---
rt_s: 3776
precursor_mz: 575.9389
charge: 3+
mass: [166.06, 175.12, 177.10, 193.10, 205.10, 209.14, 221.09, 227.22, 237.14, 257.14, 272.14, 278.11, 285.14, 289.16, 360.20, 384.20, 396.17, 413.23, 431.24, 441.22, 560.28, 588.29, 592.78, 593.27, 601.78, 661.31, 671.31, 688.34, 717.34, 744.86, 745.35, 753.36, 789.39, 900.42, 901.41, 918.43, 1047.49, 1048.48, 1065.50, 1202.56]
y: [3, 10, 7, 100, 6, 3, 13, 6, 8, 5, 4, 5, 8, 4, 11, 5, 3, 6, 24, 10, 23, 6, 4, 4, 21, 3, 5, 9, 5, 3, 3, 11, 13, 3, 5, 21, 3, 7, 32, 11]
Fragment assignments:
y1 +R	175.12
y2 +N	289.16
y3 +A	360.20
y4 +A	431.24
y5 +E	560.28
y6 +Q	688.34
y7 +T	789.39
y8 +E	918.43
y9 +F	1065.50
y10 +H	1202.56
y10^2+	601.78
y13^2+ +GFV	753.36
b2 +GY	221.09
b3 +G	278.11
b6 +FVH	661.31
y2-NH3	272.14
y4-H2O	413.23
y6-NH3	671.31
y8-H2O	900.42
y8-NH3	901.41
y9-H2O	1047.49
y9-NH3	1048.48
y10-H2O^2+	592.78
y10-NH3^2+	593.27
y13-NH3^2+	744.86
a2	193.10
int. GF-CO	177.10
int. GF	205.10
int. VH-CO	209.14
int. VH	237.14
int. HF-CO	257.14
int. HF	285.14
int. FVH	384.20
int. GFVH	441.22
y13-NH3^2+ iso1	745.35
Best candidate: GYGFVHFETQEAANR
Probability: 0.99
Chemical formula: C77H108N22O24 | Error: +2.4 ppm | Bond coverage: 12 of 14 | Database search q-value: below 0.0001 | Source protein: Polyadenylate-binding protein 1-like isoform X1 (pabpc1l, A0AC58G6B4) | Protein positions: 139-153 | Organism: Danio rerio | Order not shown by the fragments: G1-Y2, F4-V5

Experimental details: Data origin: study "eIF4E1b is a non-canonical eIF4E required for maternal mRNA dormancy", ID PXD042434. The sample material stems from Danio rerio. Proteins were proteolysed with trypsin. The fragments were produced by HCD.